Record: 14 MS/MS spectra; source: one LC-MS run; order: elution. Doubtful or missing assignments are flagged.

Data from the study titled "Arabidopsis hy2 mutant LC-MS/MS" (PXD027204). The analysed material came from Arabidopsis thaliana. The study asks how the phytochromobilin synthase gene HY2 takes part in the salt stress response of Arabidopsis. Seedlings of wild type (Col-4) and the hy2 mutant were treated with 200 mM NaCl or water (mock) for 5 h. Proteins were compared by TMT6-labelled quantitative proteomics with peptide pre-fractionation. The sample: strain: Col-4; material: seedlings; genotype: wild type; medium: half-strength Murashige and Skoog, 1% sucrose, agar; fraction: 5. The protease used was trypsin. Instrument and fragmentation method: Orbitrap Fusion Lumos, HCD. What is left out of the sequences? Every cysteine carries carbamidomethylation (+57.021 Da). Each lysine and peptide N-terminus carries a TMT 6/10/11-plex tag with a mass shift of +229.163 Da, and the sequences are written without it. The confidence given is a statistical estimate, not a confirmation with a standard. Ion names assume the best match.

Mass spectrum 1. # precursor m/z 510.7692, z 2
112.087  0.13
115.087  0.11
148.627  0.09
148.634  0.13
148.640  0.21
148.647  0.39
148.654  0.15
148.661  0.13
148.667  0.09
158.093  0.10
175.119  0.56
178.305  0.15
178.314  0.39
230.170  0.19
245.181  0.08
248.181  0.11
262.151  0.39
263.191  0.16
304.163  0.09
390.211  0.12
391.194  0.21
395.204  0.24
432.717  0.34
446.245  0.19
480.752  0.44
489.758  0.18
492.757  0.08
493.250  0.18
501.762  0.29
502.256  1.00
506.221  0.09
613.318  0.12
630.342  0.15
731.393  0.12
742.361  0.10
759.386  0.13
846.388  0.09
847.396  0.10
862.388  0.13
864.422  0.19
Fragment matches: no assignments
Assignment: none found

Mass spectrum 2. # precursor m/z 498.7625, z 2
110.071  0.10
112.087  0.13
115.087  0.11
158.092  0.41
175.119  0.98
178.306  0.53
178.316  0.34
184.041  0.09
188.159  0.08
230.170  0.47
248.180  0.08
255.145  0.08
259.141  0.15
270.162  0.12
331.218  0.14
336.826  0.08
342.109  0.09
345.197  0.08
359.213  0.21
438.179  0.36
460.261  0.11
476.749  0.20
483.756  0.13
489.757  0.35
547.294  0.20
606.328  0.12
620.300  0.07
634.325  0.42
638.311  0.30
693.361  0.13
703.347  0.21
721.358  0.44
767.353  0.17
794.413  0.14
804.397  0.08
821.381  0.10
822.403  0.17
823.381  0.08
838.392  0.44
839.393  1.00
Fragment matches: y1 (175.119), y6 (638.311), b1 (359.213), b2 (460.261), b3 (547.294), b4 (634.325), b5 (721.358), b6 (822.403), y1-NH3 (158.092), y2-NH3 (259.141), y6-H2O (620.300), b5-H2O (703.347), b6-H2O (804.397), a1 (331.218), a4 (606.328), a5 (693.361), a6 (794.413), precursor-H2O^2 (489.757), imm. R-NH3 (112.087), intact tag (230.170)
Assignment: ETSSSTR (prob. 80%)

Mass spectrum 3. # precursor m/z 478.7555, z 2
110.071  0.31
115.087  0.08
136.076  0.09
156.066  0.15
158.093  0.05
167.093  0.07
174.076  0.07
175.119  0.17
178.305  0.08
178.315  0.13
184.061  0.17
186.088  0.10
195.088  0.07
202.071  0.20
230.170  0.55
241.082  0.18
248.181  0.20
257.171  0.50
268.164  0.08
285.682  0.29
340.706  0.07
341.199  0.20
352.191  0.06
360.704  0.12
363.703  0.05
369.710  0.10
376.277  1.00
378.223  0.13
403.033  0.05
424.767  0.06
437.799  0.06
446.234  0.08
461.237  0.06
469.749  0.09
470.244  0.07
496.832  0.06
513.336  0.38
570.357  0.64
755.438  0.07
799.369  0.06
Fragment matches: no assignments
Assignment: no confident match

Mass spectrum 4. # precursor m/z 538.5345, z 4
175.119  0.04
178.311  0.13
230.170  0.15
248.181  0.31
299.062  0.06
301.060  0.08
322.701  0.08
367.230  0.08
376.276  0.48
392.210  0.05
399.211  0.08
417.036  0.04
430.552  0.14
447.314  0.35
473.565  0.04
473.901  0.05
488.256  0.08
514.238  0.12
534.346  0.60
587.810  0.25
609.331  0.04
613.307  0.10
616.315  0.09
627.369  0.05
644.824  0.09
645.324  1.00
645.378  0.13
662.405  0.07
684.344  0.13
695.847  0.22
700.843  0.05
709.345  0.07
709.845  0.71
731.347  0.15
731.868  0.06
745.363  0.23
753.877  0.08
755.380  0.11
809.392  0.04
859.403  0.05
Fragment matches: no assignments
Assignment: no confident match

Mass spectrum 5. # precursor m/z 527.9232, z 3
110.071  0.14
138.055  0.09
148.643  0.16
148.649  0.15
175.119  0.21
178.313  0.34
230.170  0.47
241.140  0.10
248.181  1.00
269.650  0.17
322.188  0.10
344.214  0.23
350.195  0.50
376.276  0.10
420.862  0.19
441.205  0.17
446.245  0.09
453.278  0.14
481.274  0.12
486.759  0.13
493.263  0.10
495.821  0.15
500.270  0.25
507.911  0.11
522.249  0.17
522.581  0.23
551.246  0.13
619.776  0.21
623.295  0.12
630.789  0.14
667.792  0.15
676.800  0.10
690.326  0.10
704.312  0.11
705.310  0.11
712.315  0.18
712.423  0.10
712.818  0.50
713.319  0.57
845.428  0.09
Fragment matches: no assignments
Assignment: unknown

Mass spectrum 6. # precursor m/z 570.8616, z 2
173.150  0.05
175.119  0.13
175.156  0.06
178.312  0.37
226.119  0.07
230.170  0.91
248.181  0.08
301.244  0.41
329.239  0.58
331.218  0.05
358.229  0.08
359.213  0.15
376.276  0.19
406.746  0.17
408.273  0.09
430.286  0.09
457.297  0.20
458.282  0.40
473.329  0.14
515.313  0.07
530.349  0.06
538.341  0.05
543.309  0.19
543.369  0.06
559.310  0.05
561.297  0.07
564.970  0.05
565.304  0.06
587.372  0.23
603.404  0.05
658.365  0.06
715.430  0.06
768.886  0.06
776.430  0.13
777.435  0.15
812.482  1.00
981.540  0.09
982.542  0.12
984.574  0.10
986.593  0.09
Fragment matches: y1 (376.276), y2 (473.329), y3 (530.349), y4 (587.372), y5 (715.430), y6 (812.482), y6^2 (406.746), b1 (329.239), a1 (301.244), int(PQ) (226.119), intact tag (230.170)
Assignment: VPQGGPK (prob. 90%)
Elemental formula: C46[13C]8H91N11[15N]2O13 | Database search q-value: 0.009

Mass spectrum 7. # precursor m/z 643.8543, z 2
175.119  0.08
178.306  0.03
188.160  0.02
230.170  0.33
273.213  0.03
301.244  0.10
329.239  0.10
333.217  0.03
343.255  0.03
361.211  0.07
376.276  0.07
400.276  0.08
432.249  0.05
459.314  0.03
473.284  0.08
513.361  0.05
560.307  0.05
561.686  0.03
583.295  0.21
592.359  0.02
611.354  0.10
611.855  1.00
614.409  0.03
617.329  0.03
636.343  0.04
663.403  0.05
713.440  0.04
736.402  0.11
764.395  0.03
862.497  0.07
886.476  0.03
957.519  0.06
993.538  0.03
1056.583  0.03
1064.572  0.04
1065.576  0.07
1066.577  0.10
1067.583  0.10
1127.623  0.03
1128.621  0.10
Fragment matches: y1 (376.276), b1 (361.211), b2 (432.249), b3 (560.307), b4 (617.329), b5 (764.395), y2-CH4SO (459.314), y4-CH4SO (663.403), y6-CH4SO (862.497), a1 (333.217), a5 (736.402), precursor-CH4SO^2 (611.855), intact tag (230.170)
Assignment: MAQGFM[Oxidation]K (prob. 90%)
Elemental formula: C51[13C]8H97N11[15N]2O14S2 | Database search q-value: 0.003

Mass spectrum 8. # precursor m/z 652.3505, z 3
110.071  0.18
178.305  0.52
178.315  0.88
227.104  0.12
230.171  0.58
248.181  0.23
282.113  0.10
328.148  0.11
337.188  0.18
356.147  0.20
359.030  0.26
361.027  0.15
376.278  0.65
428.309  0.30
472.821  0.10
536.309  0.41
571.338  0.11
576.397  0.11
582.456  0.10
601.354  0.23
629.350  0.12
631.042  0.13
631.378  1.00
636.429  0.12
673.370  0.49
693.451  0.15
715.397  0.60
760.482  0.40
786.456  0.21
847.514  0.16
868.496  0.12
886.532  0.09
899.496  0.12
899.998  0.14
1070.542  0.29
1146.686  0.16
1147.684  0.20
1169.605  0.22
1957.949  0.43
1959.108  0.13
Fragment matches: y1 (376.278), y2 (536.309), y3 (673.370), y3^2 (337.188), y4 (786.456), b4 (601.354), b5 (715.397), b8 (1070.542), b9 (1169.605), y5-NH3 (868.496), int(PEE) (356.147), imm. H (110.071), intact tag (230.171)
Assignment: NSGLNPEEVIHCK (prob. 90%)
Elemental formula: C78[13C]8H141N21[15N]2O26S | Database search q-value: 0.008

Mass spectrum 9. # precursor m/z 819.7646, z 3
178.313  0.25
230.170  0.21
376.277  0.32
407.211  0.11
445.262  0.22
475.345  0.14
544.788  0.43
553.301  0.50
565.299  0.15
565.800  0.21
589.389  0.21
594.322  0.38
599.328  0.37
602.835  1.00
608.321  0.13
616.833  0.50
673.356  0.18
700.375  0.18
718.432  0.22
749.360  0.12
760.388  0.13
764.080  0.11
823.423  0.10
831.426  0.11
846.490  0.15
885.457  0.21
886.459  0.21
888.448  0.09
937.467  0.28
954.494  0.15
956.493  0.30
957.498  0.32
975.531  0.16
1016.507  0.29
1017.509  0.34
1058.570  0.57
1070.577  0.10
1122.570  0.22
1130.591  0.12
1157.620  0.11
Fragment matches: no assignments
Assignment: no reliable match

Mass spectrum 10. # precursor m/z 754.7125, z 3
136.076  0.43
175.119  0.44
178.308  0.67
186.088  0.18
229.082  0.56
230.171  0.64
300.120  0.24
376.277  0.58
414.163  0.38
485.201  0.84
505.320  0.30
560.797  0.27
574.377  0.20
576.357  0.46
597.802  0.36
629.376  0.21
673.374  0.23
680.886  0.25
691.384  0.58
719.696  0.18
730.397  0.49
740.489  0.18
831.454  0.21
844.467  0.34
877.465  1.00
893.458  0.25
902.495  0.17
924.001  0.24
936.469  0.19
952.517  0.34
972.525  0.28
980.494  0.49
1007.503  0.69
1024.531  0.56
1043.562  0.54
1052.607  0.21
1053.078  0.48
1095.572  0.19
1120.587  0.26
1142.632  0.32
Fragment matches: no assignments
Assignment: unassigned

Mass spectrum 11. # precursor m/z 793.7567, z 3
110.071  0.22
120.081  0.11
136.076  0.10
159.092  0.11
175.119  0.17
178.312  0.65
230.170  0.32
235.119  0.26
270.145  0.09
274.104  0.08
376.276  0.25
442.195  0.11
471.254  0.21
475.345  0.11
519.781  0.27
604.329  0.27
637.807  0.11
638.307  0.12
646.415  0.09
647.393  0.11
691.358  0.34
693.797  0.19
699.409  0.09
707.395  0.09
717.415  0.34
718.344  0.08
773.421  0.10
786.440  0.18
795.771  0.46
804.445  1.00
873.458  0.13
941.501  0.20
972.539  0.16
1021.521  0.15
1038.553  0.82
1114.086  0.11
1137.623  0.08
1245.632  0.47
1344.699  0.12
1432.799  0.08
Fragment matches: no assignments
Assignment: no confident match

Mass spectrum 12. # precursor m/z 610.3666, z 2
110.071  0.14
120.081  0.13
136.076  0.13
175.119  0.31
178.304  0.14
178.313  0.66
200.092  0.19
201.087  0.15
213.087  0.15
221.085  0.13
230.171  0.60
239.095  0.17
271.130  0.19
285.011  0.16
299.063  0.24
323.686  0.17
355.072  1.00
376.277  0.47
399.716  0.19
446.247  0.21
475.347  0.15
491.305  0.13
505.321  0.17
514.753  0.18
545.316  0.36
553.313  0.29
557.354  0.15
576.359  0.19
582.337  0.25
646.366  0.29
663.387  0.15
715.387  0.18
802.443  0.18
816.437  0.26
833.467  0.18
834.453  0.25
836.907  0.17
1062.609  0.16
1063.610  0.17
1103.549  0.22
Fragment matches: y1 (175.119), y5 (663.387), b3 (557.354), b5 (833.467), y5-NH3 (646.366), y5-NH3^2 (323.686), imm. F (120.081), intact tag (230.171)
Assignment: VLDFELVR (prob. 65%)

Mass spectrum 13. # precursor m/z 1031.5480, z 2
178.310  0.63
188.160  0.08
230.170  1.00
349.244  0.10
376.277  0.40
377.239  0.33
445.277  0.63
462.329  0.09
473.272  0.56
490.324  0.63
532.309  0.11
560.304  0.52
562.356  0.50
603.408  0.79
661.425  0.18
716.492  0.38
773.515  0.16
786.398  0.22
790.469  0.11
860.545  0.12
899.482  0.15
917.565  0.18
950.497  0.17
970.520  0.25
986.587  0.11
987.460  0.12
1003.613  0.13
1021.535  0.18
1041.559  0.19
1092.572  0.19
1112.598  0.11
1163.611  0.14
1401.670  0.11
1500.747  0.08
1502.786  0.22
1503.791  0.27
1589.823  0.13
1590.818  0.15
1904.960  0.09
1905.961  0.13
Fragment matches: no assignments
Assignment: unknown

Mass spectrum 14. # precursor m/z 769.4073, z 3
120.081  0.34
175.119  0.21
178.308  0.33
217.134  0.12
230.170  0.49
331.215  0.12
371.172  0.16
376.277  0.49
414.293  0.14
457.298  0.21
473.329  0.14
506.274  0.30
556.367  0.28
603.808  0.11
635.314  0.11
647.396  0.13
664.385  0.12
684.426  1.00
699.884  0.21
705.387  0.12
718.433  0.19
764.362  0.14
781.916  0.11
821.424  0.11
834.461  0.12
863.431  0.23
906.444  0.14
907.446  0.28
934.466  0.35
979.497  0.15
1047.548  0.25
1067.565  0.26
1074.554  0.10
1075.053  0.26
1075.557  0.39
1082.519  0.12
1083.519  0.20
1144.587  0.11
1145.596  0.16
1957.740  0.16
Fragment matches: y1 (175.119), y4 (506.274), y5 (635.314), y6 (764.362), y7 (863.431), y8 (934.466), y9 (1047.548), b3 (457.298), b4 (556.367), b5 (684.426), b9 (1145.596), imm. F (120.081), intact tag (230.170)
Assignment: GGLVQPFGCLIAVEEPSFR picked at isotope +1 (prob. 90%)
Elemental formula: C102[13C]4H166N25[15N]O29S